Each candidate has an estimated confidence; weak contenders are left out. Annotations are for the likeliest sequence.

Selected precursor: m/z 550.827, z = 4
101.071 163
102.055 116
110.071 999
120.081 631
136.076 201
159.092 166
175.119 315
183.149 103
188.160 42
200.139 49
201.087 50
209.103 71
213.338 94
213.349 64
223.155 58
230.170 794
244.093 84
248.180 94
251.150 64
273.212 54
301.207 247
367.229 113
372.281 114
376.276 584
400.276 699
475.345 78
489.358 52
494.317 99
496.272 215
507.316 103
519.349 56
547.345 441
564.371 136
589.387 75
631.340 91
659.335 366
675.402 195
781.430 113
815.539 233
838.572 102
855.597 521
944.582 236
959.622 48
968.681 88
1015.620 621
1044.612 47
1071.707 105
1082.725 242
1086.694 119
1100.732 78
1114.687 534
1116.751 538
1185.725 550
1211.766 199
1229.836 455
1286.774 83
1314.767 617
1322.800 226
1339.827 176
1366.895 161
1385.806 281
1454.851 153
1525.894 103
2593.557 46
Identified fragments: 175.119 = y1 | 855.597 = y5 | 968.681 = y6 | 1082.725 = y7 | 1211.766 = y8 | 1339.827 = y9 | 1454.851 = y10 | 1525.894 = y11 | 301.207 = b1 | 400.276 = b2 | 547.345 = b3 | 675.402 = b4 | 838.572 = y5-NH3 | 1322.800 = y9-NH3 | 273.212 = a1 | 372.281 = a2 | 519.349 = a3 | 101.071 = Imm-Q | 102.055 = Imm-E | 120.081 = Imm-F | 230.170 = intact tag
Peptide matches:
1. (+229.16)-AVFQAN(+0.98)QENLPILK(+229.16)R (98%)
Calculated mass: 2199.2781 Da; Intensity explained: 39%; Backbone bonds with an ion: 11 of 14; Protein: Sodium/potassium-transporting ATPase subunit alpha-1 (ATP1A1, P05023); Position in protein: 431-445

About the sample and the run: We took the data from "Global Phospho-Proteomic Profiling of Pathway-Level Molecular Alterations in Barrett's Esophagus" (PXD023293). Species of origin: Homo sapiens. Sample details: material: esophageal biopsy; multiplexed: Barrett's esophagus, paired adjacent normal and non-Barrett's control biopsies. Enzymatic digestion was performed using trypsin. Data acquired on Q Exactive HF-X. Peaks come from MaxQuant's processed lists, in which most multiply charged fragments are given as 1+.